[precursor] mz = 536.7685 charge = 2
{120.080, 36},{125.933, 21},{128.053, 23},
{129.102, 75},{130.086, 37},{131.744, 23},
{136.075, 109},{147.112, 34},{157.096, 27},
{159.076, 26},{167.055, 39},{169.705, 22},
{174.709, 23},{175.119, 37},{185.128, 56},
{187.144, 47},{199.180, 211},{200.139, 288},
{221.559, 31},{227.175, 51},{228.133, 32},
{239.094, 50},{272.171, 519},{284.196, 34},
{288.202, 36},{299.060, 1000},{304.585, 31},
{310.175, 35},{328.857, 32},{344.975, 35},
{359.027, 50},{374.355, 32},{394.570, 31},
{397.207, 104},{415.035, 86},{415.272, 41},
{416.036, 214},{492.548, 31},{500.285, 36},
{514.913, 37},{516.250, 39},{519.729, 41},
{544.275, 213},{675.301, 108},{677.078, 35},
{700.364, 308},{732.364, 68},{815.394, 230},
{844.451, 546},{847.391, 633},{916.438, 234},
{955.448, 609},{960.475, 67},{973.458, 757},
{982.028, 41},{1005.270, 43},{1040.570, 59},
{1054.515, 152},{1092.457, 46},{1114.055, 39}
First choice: VGTDGVFSYK
Probability: 0.99
Alternatives: none
Modifications: none; Monoisotopic mass: 1071.5237 Da; Mass error: -1.1 ppm; Intensity explained: 35%; Backbone bonds with an ion: 8 of 9; Order not shown by the fragments: G5-V6
Fragment ions: 147.112 y(1), 310.175 y(2), 397.207 y(3), 544.275 y(4), 700.364 y(6), 815.394 y(7), 916.438 y(8), 973.458 y(9), 157.096 b(2), 130.086 y(1)-NH3, 955.448 y(9)-H2O, 129.102 a(2), 120.080 imm F, 136.075 imm Y

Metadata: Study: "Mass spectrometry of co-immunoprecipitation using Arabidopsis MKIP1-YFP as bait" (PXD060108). The sample originates from Arabidopsis thaliana. Sample details: strain: Col-0; extract: anti-YFP co-immunoprecipitate. The digesting enzyme was trypsin. Tandem mass spectra were obtained on Q Exactive. Fragments with a clear isotope pattern were recalculated as singly charged ions.